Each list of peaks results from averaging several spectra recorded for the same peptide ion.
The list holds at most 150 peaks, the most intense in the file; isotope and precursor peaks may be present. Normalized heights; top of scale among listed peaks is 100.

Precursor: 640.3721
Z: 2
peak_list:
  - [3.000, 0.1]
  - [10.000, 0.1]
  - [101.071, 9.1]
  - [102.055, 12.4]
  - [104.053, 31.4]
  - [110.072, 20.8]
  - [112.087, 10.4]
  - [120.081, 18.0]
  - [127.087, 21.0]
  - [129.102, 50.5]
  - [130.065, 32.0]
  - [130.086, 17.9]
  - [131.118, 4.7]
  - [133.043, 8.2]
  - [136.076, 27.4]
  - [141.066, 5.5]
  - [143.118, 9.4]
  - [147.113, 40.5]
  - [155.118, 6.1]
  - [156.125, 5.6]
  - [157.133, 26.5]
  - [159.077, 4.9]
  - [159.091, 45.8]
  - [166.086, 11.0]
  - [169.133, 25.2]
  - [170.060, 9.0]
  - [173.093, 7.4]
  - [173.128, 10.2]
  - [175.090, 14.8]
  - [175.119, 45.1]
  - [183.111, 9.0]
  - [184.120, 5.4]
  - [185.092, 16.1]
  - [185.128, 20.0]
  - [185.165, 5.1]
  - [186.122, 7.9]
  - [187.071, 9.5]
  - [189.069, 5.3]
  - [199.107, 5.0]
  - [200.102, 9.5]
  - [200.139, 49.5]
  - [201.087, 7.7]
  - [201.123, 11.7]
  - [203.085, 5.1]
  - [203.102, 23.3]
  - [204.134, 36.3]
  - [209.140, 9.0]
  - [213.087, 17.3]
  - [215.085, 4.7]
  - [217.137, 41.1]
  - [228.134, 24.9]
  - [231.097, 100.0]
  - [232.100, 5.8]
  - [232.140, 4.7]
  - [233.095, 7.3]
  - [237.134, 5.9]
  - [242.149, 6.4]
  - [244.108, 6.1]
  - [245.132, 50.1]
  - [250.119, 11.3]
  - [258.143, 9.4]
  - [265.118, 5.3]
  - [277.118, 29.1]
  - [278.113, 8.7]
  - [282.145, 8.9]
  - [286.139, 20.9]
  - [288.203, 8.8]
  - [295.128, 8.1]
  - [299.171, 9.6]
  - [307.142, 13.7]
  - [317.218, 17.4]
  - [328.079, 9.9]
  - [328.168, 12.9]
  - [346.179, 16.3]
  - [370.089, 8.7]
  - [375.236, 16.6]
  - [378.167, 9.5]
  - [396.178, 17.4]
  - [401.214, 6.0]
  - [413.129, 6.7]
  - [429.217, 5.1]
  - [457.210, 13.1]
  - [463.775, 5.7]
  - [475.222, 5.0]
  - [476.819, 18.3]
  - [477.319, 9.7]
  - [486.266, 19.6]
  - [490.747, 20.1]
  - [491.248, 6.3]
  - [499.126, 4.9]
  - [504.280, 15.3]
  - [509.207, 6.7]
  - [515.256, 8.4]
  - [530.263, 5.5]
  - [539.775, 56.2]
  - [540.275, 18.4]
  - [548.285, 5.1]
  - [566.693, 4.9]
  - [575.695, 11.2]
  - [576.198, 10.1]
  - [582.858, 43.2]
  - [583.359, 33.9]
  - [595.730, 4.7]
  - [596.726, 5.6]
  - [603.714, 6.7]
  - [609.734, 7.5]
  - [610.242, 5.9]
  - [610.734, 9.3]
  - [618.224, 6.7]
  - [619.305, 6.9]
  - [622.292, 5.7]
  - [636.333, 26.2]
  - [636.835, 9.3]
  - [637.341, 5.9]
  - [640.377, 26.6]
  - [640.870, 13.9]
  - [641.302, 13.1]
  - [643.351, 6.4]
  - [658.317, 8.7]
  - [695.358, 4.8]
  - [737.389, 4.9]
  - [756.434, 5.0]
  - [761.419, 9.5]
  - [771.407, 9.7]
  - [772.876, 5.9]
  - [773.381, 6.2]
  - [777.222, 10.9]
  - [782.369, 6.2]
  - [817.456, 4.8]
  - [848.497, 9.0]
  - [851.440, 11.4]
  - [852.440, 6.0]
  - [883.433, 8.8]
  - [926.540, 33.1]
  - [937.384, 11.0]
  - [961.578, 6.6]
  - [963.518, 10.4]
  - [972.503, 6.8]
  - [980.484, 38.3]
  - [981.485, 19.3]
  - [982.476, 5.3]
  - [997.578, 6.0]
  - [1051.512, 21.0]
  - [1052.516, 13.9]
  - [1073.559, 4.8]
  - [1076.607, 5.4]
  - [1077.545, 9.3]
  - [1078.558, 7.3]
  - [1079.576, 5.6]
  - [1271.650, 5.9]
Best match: DPN[Deamidated]GIRPLVLGK
Match probability: 90%
Mods: deamidation on N3
Elemental formula: C57H98N16O17
Calculated mass: 1278.7296 Da
Bonds covered: 6 of 11
Source protein: Amidophosphoribosyltransferase (purF, P0AG16)
Protein positions: 184-195
Order taken from the database: G4-V9
Peak annotations: 112.087 -> immonium R-NH3 | 129.102 -> y1-H2O | 130.086 -> y1-NH3 | 147.113 -> y1 | 185.092 -> a2 | 186.122 -> y2-H2O | 204.134 -> y2 | 213.087 -> b2 | 317.218 -> y3 | 476.819 -> y9 2+ | 477.319 -> y9 2+ M+1 | 582.858 -> y11 2+ | 583.359 -> y11 2+ M+1 | 640.377 -> parent 2+ | 640.870 -> parent 2+ M+1 | 963.518 -> b9 | 1076.607 -> b10

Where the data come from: The sample derives from Escherichia coli. Fragmented by HCD.